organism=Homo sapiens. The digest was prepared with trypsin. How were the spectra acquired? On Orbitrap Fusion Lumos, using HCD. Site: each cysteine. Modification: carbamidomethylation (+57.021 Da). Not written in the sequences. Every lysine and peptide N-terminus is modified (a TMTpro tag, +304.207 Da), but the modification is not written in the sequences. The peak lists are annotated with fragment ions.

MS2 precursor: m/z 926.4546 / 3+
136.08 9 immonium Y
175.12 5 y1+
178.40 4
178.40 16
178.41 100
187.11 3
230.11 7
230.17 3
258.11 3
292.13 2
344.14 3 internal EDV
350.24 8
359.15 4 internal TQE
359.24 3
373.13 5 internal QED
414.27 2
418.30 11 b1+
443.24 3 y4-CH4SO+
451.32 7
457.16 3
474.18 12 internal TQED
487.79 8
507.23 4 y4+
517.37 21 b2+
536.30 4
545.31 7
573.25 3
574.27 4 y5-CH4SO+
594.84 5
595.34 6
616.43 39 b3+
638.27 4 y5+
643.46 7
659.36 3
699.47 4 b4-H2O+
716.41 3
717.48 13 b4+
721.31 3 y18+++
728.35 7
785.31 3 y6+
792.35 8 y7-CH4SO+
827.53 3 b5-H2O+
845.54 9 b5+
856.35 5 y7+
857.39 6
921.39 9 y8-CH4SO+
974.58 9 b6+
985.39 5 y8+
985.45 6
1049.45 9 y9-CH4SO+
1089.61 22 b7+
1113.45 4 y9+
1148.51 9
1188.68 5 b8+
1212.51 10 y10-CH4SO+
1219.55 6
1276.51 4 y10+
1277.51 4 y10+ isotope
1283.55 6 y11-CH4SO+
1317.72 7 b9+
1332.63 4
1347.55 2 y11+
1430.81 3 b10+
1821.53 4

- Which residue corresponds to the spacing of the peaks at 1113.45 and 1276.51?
  It works out to 163.06, which fits tyrosine (Y) (residue mass 163.06).

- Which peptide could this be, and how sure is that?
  {"LVVTQEDVELAYQEAM[Oxidation]MNM[Oxidation]AR": "good"}